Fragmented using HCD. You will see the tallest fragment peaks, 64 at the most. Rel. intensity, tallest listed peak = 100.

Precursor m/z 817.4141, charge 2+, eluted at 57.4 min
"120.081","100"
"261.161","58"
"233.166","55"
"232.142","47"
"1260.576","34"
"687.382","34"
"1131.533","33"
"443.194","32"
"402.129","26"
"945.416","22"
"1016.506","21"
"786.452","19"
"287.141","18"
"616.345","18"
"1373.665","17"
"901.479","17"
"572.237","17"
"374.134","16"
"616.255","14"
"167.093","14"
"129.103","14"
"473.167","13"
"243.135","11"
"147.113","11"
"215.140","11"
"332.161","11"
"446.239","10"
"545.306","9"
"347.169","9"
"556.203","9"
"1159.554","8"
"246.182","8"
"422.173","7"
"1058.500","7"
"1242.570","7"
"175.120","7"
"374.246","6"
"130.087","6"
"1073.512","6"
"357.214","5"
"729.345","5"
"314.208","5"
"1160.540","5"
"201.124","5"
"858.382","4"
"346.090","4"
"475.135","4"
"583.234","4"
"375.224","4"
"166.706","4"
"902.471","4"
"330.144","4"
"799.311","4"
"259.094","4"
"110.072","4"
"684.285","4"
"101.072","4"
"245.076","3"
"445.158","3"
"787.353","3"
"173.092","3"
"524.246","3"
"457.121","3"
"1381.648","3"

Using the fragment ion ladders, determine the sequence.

For the precursor at m/z 817.4141 in charge state 2+, the neutral mass is 1632.814 Da.

The y ions, taken from the C-terminus, build up from water plus a proton (19.018):
y1 175.120: +156.102 = R
y2 232.142: +57.022 = G
y3 347.169: +115.027 = D
y4 446.239: +99.070 = V
y5 545.306: +99.067 = V
y6 616.345: +71.039 = A
y7 687.382: +71.037 = A
y8 786.452: +99.070 = V
y9 901.479: +115.027 = D
y10 1016.506: +115.027 = D
y11 1131.533: +115.027 = D
y12 1260.576: +129.043 = E
y13 1373.665: +113.089 = L/I
Spacing between the final y ion and MH+: 260.16 = possibly F + L/I (order not shown)

b ions read from the N-terminal end; the starting point is a proton (1.007):
b2 261.161: +260.154 = possibly F + L/I (order not shown)
b3 374.246: +113.085 = L/I

Reading, N- to C-terminus: (260.154 Da)LEDDDVAAVVDGR (unresolved stretches are given as masses). I and L are not distinguished.

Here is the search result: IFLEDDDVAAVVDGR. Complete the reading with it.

IF accounts for the 260.154 gap (calc. 260.152).
Calculated mass 1632.800 Da; observed 1632.814 Da.

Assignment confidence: high, 99%
Fragment matches:
* 120.081 = immonium F
* 175.120 = y1
* 215.140 = internal LE-CO
* 232.142 = y2
* 233.166 = a2
* 243.135 = internal LE
* 245.076 = internal ED
* 261.161 = b2
* 330.144 = y3-NH3
* 346.090 = internal DDD
* 347.169 = y3
* 374.246 = b3
* 445.158 = internal DDDV
* 446.239 = y4
* 475.135 = internal EDDD
* 545.306 = y5
* 616.345 = y6
* 687.382 = y7
* 786.452 = y8
* 901.479 = y9
* 1016.506 = y10
* 1131.533 = y11
* 1242.570 = y12-H2O
* 1260.576 = y12
* 1373.665 = y13